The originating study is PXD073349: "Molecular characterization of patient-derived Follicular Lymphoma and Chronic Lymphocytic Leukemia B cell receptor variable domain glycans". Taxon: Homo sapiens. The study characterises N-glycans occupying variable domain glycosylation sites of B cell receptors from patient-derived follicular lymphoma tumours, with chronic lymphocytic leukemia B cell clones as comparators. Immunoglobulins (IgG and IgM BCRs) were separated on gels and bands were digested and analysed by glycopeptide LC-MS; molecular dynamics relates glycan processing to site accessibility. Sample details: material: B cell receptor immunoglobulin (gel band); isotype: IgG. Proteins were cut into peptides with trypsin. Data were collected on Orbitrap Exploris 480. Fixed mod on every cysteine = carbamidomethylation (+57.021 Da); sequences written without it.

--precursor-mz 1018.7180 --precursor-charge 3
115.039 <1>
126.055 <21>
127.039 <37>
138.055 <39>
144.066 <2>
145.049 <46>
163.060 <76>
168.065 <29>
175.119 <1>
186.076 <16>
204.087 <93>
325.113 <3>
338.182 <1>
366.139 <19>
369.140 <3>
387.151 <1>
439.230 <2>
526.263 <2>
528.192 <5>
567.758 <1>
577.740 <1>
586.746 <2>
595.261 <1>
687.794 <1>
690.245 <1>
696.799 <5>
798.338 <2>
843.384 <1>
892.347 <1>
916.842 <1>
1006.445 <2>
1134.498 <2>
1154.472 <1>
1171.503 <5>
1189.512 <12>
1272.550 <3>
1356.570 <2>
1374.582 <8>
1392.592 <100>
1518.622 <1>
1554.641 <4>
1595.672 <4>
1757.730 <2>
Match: EEQYN[Glycan:HexNAc2Hex9]STYR
How sure: probable
Other contenders: none
Monoisotopic mass: 3053.1389 Da | Backbone bonds with an ion: 5 of 8 | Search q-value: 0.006 | Precursor neutral mass: 3053.132 Da | Residues whose order the peaks leave open: E1-Q3, Y4-N5
Ions assigned: 138.055 ox HexNAc fragment | 144.066 ox HexNAc fragment | 168.065 ox HexNAc-2H2O | 175.119 y1 | 186.076 ox HexNAc-H2O | 204.087 ox HexNAc | 338.182 y2 | 366.139 ox HexHexNAc | 369.140 b3-18 | 387.151 b3 | 439.230 y3 | 526.263 y4 | 528.192 ox Hex2HexNAc | 595.261 Y0^2 | 696.799 Y1^2 | 798.338 Y2^2 | 1189.512 Y0 | 1392.592 Y1 | 1595.672 Y2 | 1757.730 Y3